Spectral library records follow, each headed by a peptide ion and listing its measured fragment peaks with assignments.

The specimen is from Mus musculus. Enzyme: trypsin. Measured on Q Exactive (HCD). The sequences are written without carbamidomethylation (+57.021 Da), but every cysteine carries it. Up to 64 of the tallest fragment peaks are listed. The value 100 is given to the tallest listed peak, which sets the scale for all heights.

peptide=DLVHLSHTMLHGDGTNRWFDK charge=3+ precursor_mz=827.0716
[
187.145|30
201.124|49 [a2]
215.140|8
229.119|51 [b2]
229.259|11
237.134|15 [int VH]
251.150|24 [int HL]
260.197|16
262.140|9 [y2]
437.249|16 [a4]
452.236|8 [b8²⁺]
465.245|44 [b4]
512.254|16 [y8²⁺]
517.757|17 [b9²⁺]
578.328|33 [b5]
613.337|17
628.829|15
642.824|8 [b11²⁺]
665.367|10 [b6]
666.809|39 [y11²⁺]
675.310|8
712.007|15
718.010|100 [y18³⁺]
723.345|14 [y12²⁺]
728.851|20 [b13²⁺]
751.034|54 [y19³⁺]
778.369|42
779.025|11
784.370|19
788.724|15 [y20³⁺]
789.377|7
805.386|8
815.388|8
820.418|23
821.065|51 [prec-H2O³⁺]
839.395|23 [y14²⁺]
862.413|15
878.385|8
907.925|22 [y15²⁺]
914.475|8
935.434|7
942.432|22 [y16-H2O²⁺]
951.441|96 [y16²⁺]
992.447|8
993.468|7
998.973|15 [y17-H2O²⁺]
1003.452|23
1007.981|82 [y17²⁺]
1015.518|7
1023.505|27 [y8]
1034.506|7 [b9]
1044.034|23
1049.438|12
1067.516|8 [y18-H2O²⁺]
1068.018|24
1076.513|81 [y18²⁺]
1109.543|26 [b19²⁺]
1132.078|39
1138.538|8 [y9]
1147.589|35 [b10]
1164.561|15
1195.554|53 [y10]
1225.668|32
1332.601|18 [y11]
]
Est. probability: 99%

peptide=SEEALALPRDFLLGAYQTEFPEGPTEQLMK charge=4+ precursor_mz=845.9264
[
269.124|4
278.156|3 [y2]
284.125|5 [int PEG]
287.136|4
292.131|15 [int YQ]
346.126|10 [b3]
375.168|10
383.190|3
386.208|3
391.239|3 [y3]
417.162|21 [b4]
439.205|3
492.727|3
512.234|4 [b5-H2O]
519.294|5 [y4]
530.245|10 [b5]
565.282|56 [y10²⁺]
583.273|5 [b6-H2O]
588.267|3
601.281|5 [b6]
615.816|3
638.817|21 [y11²⁺]
648.323|3
671.852|6 [b12²⁺]
696.355|5 [b7-H2O]
700.365|5
714.362|5 [b7]
714.884|3
719.358|3
735.879|10
736.365|3
742.421|6 [int PRDFLL]
745.366|18
756.907|11 [b14²⁺]
785.401|4
792.422|12 [b15²⁺]
795.391|3
822.414|4
829.433|3
873.453|3
901.437|4
903.462|29 [y8]
966.418|4
980.216|3
988.493|4 [b18²⁺]
1014.492|4 [y9-H2O]
1032.506|14 [y9]
1039.486|6
1054.604|4
1111.535|4 [y10-H2O]
1112.536|6 [y10-NH3]
1129.559|100 [y10]
1161.599|5
1229.617|4 [b11]
1240.686|4
1276.633|25 [y11]
1342.693|11 [b12]
1391.695|5
1405.680|4 [y12]
1455.776|14 [b13]
1489.726|4
1490.695|3
1506.720|4 [y13]
1583.842|13 [b15]
]
Est. probability: 99%